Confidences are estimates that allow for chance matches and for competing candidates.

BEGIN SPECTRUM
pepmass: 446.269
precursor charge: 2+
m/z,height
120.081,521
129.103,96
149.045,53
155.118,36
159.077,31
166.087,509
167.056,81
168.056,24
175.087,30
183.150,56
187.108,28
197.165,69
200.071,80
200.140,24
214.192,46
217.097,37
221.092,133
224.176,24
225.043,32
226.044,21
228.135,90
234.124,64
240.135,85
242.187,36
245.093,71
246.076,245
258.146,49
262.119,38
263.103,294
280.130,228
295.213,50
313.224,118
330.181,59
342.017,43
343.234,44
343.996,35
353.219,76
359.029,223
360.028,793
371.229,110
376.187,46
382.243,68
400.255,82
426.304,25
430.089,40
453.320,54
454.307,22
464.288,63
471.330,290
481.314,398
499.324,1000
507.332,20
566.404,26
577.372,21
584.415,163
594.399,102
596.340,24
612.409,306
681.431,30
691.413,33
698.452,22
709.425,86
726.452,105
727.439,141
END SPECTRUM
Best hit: KLASVINF, probability 99%
Modifications: none | Molecular formula: C42H70N10O11 | Theoretical neutral mass: 890.5226 Da | Intensity explained: 63% | Cleavages seen: 6 of 7 | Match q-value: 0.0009
Peaks accounted for: 120.081 is imm F | 159.077 is int(AS) | 166.087 is y1 | 187.108 is int(SV) | 200.140 is int(IN-CO) | 214.192 is a2 | 224.176 is b2-H2O | 228.135 is int(IN) | 240.135 is int(ASV-H2O) | 242.187 is b2 | 258.146 is int(ASV) | 262.119 is y2-H2O | 263.103 is y2-NH3 | 280.130 is y2 | 295.213 is b3-H2O | 313.224 is b3 | 371.229 is int(LASV) | 376.187 is y3-NH3 | 382.243 is b4-H2O | 400.255 is b4 | 471.330 is a5 | 481.314 is b5-H2O | 499.324 is b5 | 584.415 is a6 | 594.399 is b6-H2O | 612.409 is b6 | 698.452 is a7 | 709.425 is b7-NH3 | 726.452 is b7

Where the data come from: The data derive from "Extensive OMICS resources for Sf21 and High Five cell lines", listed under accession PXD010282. Species listed for the study: Spodoptera frugiperda and Trichoplusia ni. Digestion enzyme: trypsin. Multiply charged fragments may be listed at their singly charged m/z, since the data were charge-deconvoluted.